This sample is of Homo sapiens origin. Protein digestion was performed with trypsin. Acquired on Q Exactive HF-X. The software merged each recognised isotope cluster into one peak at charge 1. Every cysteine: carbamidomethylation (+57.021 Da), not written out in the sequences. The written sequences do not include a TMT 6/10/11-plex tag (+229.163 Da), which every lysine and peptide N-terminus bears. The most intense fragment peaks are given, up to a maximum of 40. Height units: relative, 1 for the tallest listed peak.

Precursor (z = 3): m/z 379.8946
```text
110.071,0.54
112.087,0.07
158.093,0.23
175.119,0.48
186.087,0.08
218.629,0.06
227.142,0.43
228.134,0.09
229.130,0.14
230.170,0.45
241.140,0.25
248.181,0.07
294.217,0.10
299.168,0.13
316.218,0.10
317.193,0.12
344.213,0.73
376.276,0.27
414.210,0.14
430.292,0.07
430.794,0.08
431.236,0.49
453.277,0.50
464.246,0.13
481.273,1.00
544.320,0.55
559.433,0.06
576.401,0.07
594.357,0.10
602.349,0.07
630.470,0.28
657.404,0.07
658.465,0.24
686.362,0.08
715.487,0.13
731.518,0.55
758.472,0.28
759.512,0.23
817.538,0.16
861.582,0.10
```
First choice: NHLLNAAR
Confidence: 99%
Modified residues: only the fixed ones; Precursor mass error: +0.2 ppm; Matched intensity: 64%; Backbone bonds with an ion: 6 of 7; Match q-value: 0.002; From protein: Ankyrin repeat domain-containing protein 35 (ANKRD35, Q8N283); Position in protein: 974-981; Protein's organism: Homo sapiens; Measured neutral mass: 1136.662 Da; Order taken from the database: none
Peak labels: y1 175.119 | y3 317.193 | y4 431.236 | y5 544.320 | y6 657.404 | b1 344.213 | b2 481.273 | b2(2+) 241.140 | b3 594.357 | y1-NH3 158.093 | y2-NH3 229.130 | y4-NH3 414.210 | b2-NH3 464.246 | a1 316.218 | a2 453.277 | internal-NA 186.087 | internal-LN 228.134 | immonium H 110.071 | immonium R-NH3 112.087 | whole tag 230.170